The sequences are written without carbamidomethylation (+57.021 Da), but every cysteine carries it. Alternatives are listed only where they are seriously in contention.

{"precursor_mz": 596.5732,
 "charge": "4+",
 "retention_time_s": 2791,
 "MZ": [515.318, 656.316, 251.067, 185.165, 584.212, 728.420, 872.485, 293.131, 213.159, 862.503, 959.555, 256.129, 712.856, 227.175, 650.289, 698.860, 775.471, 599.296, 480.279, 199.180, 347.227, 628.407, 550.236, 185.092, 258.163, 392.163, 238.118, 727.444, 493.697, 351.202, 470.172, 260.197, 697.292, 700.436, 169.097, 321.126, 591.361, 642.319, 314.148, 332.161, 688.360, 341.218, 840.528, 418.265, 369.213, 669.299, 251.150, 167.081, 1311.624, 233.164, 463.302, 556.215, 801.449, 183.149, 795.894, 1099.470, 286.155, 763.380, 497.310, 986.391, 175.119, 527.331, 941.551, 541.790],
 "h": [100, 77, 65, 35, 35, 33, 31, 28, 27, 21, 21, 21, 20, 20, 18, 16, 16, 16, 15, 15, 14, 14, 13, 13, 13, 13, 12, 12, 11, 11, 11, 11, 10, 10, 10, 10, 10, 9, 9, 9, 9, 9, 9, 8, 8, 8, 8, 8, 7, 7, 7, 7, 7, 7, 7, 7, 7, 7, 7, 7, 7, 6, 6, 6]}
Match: VILHQHPPCN(deam)NIPSFLPASLK
Reliability: likely, 80%
Not ruled out: VILHQHPPCNN(deam)IPSFLPASLK, long shot, 15%
Peak assignments (top candidate):
260.197 → y2
347.227 → y3
418.265 → y4
515.318 → y5
258.163 → y5 2+
628.407 → y6
775.471 → y7
862.503 → y8
959.555 → y9
480.279 → y9 2+
213.159 → b2
463.302 → b4
591.361 → b5
728.420 → b6
599.296 → b10 2+
1311.624 → b11
656.316 → b11 2+
712.856 → b12 2+
497.310 → y5-H2O
941.551 → y9-H2O
795.894 → b14-H2O 2+
185.165 → a2
167.081 → int(PS-H2O)
169.097 → int(PA)
185.092 → int(PS)
199.180 → int(IL-CO)
227.175 → int(IL)
238.118 → int(PAS-H2O)
251.150 → int(LH)
256.129 → int(PAS)
314.148 → int(PSF-H2O)
332.161 → int(PSF)
369.213 → int(LPAS)
470.172 → int(PPCN(deam))
584.212 → int(PPCN(deam)N)
697.292 → int(PPCN(deam)NI)

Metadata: Proteins of the sea anemone Heteractis magnifica tentacle and column were profiled by integrating transcriptome and shotgun proteomics to catalogue venom and functional protein families. This deposit holds tissue proteome runs; the tissues were compared descriptively. Recorded for this sample: organism: Heteractis magnifica; material: tentacle tissue. The sample was digested using trypsin. Instrument used: Q Exactive. Fragmentation used: HCD.